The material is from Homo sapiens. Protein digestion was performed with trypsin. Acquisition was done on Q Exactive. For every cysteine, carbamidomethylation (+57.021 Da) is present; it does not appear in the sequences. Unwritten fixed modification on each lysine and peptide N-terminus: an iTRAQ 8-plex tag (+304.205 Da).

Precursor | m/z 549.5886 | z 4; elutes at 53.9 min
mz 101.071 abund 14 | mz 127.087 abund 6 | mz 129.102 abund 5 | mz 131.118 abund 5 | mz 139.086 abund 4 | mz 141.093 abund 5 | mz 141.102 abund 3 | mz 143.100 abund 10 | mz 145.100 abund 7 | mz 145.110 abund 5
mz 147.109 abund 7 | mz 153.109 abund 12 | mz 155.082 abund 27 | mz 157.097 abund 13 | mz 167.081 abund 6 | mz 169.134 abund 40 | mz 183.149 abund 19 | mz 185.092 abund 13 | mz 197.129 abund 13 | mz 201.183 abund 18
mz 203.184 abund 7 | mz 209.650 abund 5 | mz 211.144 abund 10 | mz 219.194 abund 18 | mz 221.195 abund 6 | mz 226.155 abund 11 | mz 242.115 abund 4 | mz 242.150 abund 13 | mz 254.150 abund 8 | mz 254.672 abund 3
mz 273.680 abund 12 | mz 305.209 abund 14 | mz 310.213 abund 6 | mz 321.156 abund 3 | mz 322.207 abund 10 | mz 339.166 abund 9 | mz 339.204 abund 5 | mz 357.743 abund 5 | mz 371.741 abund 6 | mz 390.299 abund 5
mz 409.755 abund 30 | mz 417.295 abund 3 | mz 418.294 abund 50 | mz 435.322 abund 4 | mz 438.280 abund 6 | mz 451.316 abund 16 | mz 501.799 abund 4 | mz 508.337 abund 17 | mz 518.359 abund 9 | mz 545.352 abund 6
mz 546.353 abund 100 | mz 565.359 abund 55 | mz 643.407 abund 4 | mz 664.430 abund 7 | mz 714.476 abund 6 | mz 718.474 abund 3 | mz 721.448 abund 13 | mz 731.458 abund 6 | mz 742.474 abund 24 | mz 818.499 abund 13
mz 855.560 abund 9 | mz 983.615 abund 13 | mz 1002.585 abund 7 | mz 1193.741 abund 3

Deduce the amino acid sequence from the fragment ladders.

The precursor at m/z 549.5886, charge 4+, has a neutral mass of 2194.325 Da.

y series from the C-terminal end, starting value H2O + H+ (19.018):
y1 451.316: +432.298 = K(+304.21)
y2 508.337: +57.021 = G
y3 565.359: +57.022 = G
y4 664.430: +99.071 = V
y5 721.448: +57.018 = G
y6 818.499: +97.051 = P
y8 1002.585: +184.086 = perhaps P + S (order unknown)
Subtract the last y ion from the whole peptide (MH+): 1192.75 = residues not identified by this step

b series read N-terminus first; origin at a proton (1.007):
b1 418.294: +417.287 = L/I with the terminal +304.21
b2 546.353: +128.059 = Q
b3 643.407: +97.054 = P
b4 742.474: +99.067 = V
b5 855.560: +113.086 = L/I
b6 983.615: +128.055 = Q
b8 1193.741: +210.126 = perhaps L/I + P (order unknown)

That gives LQPVLQ(210.126 Da)(184.086 Da)PGVGGK; these steps do not settle the rest. I and L are not distinguished.

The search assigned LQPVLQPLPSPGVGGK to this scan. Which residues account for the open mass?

210.126: PL, 210.137 by calculation
184.086: PS, 184.085 by calculation
Whole peptide: calculated 2194.330 Da, measured 2194.325.

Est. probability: 0.99
Identified fragments:
| m/z | ion |
|---|---|
| 101.071 | imm. Q |
| 127.087 | int. PG-CO |
| 129.102 | int. GV-CO |
| 155.082 | int. PG |
| 157.097 | int. GV |
| 167.081 | int. PS-H2O |
| 169.134 | int. PV-CO |
| 183.149 | int. PL-CO |
| 185.092 | int. PS |
| 197.129 | int. PV |
| 211.144 | int. PL |
| 242.115 | int. SPG |
| 242.150 | int. LQ |
| 254.150 | int. PGV |
| 254.672 | y2++ |
| 305.209 | tag ion |
| 310.213 | int. PVL |
| 339.166 | int. PSPG |
| 339.204 | int. LQP |
| 390.299 | a1 |
| 409.755 | y6++ |
| 418.294 | b1 |
| 451.316 | y1 |
| 501.799 | y8++ |
| 508.337 | y2 |
| 518.359 | a2 |
| 546.353 | b2 |
| 565.359 | y3 |
| 643.407 | b3 |
| 664.430 | y4 |
| 714.476 | a4 |
| 721.448 | y5 |
| 742.474 | b4 |
| 818.499 | y6 |
| 855.560 | b5 |
| 983.615 | b6 |
| 1002.585 | y8 |
| 1193.741 | b8 |